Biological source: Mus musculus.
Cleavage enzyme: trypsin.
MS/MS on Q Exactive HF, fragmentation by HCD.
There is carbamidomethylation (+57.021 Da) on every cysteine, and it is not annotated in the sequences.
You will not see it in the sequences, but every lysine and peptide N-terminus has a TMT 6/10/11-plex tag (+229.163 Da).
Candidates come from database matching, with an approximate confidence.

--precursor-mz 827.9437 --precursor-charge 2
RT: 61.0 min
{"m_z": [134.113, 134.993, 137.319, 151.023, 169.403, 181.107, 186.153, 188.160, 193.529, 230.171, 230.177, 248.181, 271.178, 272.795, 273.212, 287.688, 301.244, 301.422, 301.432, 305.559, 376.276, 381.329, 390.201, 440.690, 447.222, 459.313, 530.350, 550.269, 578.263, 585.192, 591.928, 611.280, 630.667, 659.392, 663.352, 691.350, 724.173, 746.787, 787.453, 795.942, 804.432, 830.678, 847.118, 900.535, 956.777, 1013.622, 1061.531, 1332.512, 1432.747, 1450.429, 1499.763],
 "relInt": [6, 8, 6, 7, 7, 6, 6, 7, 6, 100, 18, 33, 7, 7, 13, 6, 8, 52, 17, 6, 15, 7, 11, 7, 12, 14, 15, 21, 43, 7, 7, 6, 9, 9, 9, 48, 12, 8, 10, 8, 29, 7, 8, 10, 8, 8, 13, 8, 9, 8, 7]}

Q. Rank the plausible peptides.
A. CGMILQEAM(+15.99)K
How sure: 0.99

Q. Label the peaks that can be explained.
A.
ion	m/z
whole tag	230.171
y1+	376.276
b1+	390.201
b2+	447.222
y2-CH4SO+	459.313
y3-CH4SO+	530.350
a3+	550.269
b3+	578.263
y4-CH4SO+	659.392
a4+	663.352
b4+	691.350
y5-CH4SO+	787.453
p-CH4SO++	795.942
b5+	804.432
y6-CH4SO+	900.535
y7-CH4SO+	1013.622
b7+	1061.531

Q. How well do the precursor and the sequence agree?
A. The theoretical value, m/z 827.9402, yields a relative error of +4.3 ppm.

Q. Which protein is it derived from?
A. Phosphatidylinositol 4-kinase alpha (Pi4ka, E9Q3L2), residues 1064 to 1073.

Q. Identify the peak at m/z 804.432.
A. Assignment for m/z 804.432: b5+, i.e. the first 5 residues (CGMIL), charge 1+.